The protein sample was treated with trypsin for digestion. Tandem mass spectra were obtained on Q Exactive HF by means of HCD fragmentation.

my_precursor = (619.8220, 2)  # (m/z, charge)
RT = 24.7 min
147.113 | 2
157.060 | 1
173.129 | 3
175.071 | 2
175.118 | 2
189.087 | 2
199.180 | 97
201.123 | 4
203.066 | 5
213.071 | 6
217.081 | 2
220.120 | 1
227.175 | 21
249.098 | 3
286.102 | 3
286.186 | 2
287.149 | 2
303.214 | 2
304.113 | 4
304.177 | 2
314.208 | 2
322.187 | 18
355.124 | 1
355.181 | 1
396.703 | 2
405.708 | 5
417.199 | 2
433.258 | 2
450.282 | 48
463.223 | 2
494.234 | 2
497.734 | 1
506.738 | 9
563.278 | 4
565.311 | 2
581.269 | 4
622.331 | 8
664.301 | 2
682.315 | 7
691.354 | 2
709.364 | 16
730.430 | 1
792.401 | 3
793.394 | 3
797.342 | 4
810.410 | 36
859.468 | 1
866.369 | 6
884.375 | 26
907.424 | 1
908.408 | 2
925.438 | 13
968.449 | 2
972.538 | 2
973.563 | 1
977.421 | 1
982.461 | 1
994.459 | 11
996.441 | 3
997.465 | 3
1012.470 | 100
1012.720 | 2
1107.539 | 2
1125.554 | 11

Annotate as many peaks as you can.
y1 = 147.113, y2 = 303.214, y3 = 450.282, y4 = 565.311, y5 = 622.331, y6 = 709.364, y6(2+) = 355.181, y7 = 810.410, y7(2+) = 405.708, y8 = 925.438, y8(2+) = 463.223, y9 = 1012.470, y9(2+) = 506.738, y10 = 1125.554, y10(2+) = 563.278, b2 = 227.175, b3 = 314.208, y2-NH3 = 286.186, y3-NH3 = 433.258, y6-H2O = 691.354, y7-H2O = 792.401, y7-H2O(2+) = 396.703, y8-H2O = 907.424, y8-NH3 = 908.408, y9-H2O = 994.459, y9-H2O(2+) = 497.734, y10-H2O = 1107.539, a2 = 199.180, internal IS-CO = 173.129, internal SD-CO = 175.071, internal TS = 189.087, internal IS = 201.123, internal SD = 203.066, internal DT = 217.081, internal SDT-H2O = 286.102, internal SDT = 304.113, internal FR = 304.177, internal ISDT = 417.199

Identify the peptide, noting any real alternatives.
IISDTSGDFRK
ID confidence: 99%
Other contenders: none

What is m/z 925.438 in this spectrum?
The identity of the m/z 925.438 peak is y8: the last 8 residues (DTSGDFRK), charge 1+.

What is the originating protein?
Annexin A2 (ANXA2, P07355), residues 159 to 169; the same sequence is also encoded elsewhere (other genes: 1).